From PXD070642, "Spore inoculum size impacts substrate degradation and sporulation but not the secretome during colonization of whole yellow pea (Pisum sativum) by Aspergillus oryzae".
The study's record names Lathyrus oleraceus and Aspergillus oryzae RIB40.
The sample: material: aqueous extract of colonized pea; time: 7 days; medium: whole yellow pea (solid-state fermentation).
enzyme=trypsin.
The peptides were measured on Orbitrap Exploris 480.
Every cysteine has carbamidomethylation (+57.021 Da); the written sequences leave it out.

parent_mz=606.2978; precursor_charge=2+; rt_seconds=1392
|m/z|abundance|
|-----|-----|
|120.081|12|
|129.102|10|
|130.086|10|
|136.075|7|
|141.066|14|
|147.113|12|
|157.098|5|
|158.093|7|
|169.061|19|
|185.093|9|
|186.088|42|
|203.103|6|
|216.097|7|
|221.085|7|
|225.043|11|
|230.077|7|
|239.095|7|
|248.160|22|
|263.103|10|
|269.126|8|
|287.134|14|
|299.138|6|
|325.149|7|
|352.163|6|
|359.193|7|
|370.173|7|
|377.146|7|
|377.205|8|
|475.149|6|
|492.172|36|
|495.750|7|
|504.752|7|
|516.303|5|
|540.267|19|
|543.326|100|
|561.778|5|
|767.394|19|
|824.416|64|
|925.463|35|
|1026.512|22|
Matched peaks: 147.113 is y1 +K; 248.160 is y2 +T; 377.205 is y3 +E; 540.267 is y4 +Y; 767.394 is y7 +GGI; 824.416 is y8 +G; 925.463 is y9 +T; 1026.512 is y10 +T; 186.088 is b2 +AN; 287.134 is b3 +T; 129.102 is y1-18; 130.086 is y1-17; 359.193 is y3-18; 504.752 is y10-18(2+); 561.778 is y11-18(2+); 169.061 is b2-17; 269.126 is b3-18; 370.173 is b4-18; 158.093 is a2; 185.093 is int(TT-18); 203.103 is int(TT); 216.097 is int(NT); 136.075 is immonium Y
Assignment: ANTTGGGIYETK
Confidence in the match: very high
PTMs: none; Chemical formula: C51H82N14O20; Error: -1.6 ppm; Intensity explained: 59%; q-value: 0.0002; Protein's organism: Aspergillus oryzae